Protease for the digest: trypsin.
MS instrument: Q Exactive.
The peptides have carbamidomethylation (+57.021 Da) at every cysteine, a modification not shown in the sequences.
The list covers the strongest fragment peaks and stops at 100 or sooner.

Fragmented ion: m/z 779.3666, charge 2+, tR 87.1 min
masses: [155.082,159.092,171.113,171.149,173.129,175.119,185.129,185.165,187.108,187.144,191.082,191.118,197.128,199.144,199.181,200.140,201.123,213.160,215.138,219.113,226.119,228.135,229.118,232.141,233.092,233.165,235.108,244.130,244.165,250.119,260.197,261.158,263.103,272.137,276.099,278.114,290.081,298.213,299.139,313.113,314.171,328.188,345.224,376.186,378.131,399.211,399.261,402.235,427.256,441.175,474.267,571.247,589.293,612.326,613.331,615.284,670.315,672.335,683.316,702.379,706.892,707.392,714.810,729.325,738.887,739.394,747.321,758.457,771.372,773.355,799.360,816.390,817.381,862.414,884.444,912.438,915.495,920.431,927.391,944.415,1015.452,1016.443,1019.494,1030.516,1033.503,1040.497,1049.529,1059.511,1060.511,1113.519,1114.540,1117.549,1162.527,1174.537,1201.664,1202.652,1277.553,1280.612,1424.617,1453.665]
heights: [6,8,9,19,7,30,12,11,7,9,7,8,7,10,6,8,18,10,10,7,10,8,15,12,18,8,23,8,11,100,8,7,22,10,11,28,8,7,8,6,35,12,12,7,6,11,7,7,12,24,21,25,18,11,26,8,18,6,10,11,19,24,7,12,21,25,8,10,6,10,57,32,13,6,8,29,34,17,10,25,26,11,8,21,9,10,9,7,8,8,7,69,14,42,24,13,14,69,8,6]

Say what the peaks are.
[(175.119, "y1 +R"), (232.141, "y2 +G"), (345.224, "y3 +I"), (474.267, "y4 +E"), (589.293, "y5 +D"), (702.379, "y6 +I"), (915.495, "y8 +VN"), (1030.516, "y9 +D"), (1117.549, "y10 +S"), (1280.612, "y11 +Y"), (278.114, "b2 +NY"), (441.175, "b3 +Y"), (250.119, "a2")]

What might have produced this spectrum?
NYYSDVNIDEIGR - confident

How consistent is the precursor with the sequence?
Theory gives m/z 779.3626; the error is then +5.1 ppm.